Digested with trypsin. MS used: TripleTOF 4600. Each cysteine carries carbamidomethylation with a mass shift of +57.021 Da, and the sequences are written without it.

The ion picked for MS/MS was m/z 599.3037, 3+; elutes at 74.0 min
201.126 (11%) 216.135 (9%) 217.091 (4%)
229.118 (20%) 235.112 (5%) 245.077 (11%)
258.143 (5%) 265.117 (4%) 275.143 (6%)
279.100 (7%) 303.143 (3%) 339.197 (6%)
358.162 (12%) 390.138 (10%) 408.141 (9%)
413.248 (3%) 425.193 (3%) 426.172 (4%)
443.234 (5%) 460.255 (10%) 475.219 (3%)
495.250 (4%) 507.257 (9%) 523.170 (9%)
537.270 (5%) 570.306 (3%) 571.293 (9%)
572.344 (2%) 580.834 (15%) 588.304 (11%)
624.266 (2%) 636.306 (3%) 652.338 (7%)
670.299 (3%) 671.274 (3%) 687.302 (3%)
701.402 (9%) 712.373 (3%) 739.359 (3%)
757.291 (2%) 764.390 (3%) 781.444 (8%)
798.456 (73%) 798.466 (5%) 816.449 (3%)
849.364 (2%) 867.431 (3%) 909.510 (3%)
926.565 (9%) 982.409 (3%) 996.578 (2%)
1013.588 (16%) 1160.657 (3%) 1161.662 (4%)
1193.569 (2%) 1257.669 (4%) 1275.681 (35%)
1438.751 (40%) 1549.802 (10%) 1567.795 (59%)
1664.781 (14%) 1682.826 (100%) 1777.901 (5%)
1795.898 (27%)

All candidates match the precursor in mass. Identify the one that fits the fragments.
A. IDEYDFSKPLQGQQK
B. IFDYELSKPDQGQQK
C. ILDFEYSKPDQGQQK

Option A.

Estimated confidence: 0.99
Assignments: 201.126 [a(2)] | 216.135 [internal-SK] | 229.118 [b(2)] | 235.112 [internal-FS] | 258.143 [y(2)-NH3] | 279.100 [internal-YD] | 358.162 [b(3)] | 426.172 [internal-YDF] | 443.234 [y(4)-NH3] | 460.255 [y(4)] | 523.170 [internal-DEYD] | 571.293 [y(5)-NH3] | 580.834 [y(10)++] | 701.402 [y(6)] | 798.456 [y(7)] | 926.565 [y(8)] | 1013.588 [y(9)] | 1160.657 [y(10)] | 1257.669 [y(11)-H2O] | 1275.681 [y(11)] | 1438.751 [y(12)] | 1549.802 [y(13)-H2O] | 1567.795 [y(13)] | 1682.826 [y(14)] | 1795.898 [precursor]